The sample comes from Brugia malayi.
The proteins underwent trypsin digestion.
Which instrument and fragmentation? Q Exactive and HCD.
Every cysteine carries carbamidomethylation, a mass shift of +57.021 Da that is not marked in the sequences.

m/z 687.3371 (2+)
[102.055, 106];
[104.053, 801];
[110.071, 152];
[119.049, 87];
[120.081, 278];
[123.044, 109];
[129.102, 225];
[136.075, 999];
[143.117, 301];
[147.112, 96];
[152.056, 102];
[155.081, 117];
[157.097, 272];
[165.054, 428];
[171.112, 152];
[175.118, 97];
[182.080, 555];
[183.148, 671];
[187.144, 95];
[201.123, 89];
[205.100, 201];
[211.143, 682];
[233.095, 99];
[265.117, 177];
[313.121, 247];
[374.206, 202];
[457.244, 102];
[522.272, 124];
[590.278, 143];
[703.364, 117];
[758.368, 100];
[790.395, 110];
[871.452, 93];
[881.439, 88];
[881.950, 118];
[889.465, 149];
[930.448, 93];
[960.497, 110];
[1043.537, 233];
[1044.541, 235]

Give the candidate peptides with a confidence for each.
LPIYTDSVATMY
Confidence: 98%
Alternatives: n/a

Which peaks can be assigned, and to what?
y1 = 182.080 | y2 = 313.121 | b2 = 211.143 | b6 = 703.364 | b7 = 790.395 | b8 = 889.465 | b9 = 960.497 | b8-H2O = 871.452 | b10-H2O = 1043.537 | a2 = 183.148 | int(VA-CO) = 143.117 | int(VA) = 171.112 | int(TM-CO) = 205.100 | int(TM) = 233.095 | int(YT) = 265.117 | int(PIY) = 374.206 | int(PIYTD) = 590.278 | imm M = 104.053 | imm Y = 136.075 | b10-H2O isotope = 1044.541

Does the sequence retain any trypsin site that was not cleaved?
Zero.